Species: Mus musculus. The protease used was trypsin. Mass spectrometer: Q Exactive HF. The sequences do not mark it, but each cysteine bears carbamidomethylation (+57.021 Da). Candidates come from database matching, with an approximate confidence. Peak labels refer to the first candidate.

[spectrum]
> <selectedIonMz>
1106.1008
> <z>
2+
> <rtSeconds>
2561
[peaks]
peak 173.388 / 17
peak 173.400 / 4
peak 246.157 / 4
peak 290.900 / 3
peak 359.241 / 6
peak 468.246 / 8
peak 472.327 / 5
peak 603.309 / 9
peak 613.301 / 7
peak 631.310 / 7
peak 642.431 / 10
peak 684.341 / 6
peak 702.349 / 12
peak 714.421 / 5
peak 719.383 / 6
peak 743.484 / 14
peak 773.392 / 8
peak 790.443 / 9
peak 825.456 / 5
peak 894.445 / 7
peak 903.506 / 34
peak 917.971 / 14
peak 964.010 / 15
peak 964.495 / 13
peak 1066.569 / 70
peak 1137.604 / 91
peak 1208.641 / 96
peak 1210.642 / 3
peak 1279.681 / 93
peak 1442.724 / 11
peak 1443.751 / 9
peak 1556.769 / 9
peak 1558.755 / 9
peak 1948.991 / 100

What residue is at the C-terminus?
R = arginine.

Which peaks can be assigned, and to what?
246.157 is y2 +AR | 359.241 is y3 +L | 472.327 is y4 +L | 642.431 is y6 +GL | 743.484 is y7 +T | 903.506 is y8 +C | 1066.569 is y9 +Y | 1137.604 is y10 +A | 1208.641 is y11 +A | 1279.681 is y12 +A | 1442.724 is y13 +Y | 1556.769 is y14 +N | 964.010 is y18^2 | 917.971 is b18-H2O^2 | 1948.991 is b19-NH3

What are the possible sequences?
GVKVGLTNYAAAYCTGLLLAR
Est. probability: 0.99
Not ruled out: nothing close

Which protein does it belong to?
Large ribosomal subunit protein uL18 (Rpl5, P47962), residues 87 to 107.